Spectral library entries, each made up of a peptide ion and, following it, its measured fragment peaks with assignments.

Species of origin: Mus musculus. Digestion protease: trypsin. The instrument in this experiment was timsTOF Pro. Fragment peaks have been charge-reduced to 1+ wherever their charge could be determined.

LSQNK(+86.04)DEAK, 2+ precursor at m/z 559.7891
218.147 : 1 [y2]; 408.198 : 1; 442.220 : 2 [b7-H2O^2]; 450.725 : 4 [y7-H2O^2]; 462.217 : 2 [y4];
463.223 : 2; 494.236 : 1 [y8-H2O^2]; 517.273 : 1; 658.353 : 2 [y5-H2O]; 676.347 : 9 [y5];
772.382 : 3 [b6]; 773.371 : 2 [y6-NH3]; 790.392 : 27 [y6]; 798.336 : 1; 859.372 : 1;
900.451 : 1 [y7-H2O]; 901.427 : 16 [b7]; 917.397 : 1; 918.454 : 33 [y7]; 930.426 : 1;
955.478 : 1; 972.464 : 1 [b8]; 988.466 : 5 [y8-NH3]; 1005.486 : 38 [y8]; 1015.468 : 2;
1016.459 : 3; 1064.541 : 1; 1072.563 : 1; 1100.553 : 24; 1118.569 : 100 [parent]
Match confidence: probable, 90%